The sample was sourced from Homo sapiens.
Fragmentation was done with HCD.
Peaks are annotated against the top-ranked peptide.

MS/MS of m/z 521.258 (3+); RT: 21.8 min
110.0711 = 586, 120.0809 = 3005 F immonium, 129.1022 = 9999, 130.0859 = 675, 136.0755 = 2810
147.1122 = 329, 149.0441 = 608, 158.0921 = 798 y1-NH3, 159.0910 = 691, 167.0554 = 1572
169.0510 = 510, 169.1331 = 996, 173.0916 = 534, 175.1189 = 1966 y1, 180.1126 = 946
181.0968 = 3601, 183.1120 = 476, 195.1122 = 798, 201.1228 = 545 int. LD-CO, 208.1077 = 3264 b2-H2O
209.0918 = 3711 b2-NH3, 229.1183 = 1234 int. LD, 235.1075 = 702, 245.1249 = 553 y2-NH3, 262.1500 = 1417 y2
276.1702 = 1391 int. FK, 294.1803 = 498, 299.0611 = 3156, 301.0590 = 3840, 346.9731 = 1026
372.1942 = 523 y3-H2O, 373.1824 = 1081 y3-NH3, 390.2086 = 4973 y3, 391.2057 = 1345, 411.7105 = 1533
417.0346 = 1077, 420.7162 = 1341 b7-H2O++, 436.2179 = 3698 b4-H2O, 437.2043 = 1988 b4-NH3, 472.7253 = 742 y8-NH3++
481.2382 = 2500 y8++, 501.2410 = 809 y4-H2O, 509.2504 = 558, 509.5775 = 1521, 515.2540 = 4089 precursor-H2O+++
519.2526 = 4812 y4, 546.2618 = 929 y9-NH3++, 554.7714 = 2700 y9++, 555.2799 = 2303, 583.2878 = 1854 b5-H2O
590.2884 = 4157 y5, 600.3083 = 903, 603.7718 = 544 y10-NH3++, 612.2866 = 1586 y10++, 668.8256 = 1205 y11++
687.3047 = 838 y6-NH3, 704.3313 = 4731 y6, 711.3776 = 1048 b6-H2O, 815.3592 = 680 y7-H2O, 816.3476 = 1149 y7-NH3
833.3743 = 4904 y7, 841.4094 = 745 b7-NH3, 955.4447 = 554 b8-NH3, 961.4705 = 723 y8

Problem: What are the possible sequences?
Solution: QPLDFKENAEQSR (confidence 0.99)

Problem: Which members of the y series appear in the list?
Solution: y1, y2, y3, y4, y5, y6, y7, y8, y9, y10 and y11.

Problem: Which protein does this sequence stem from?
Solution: Antithrombin-III (SERPINC1, P01008), residues 203 to 215.

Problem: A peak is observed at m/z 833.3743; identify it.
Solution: Peak m/z 833.3743 -> y7: the last 7 residues (ENAEQSR), charge 1+.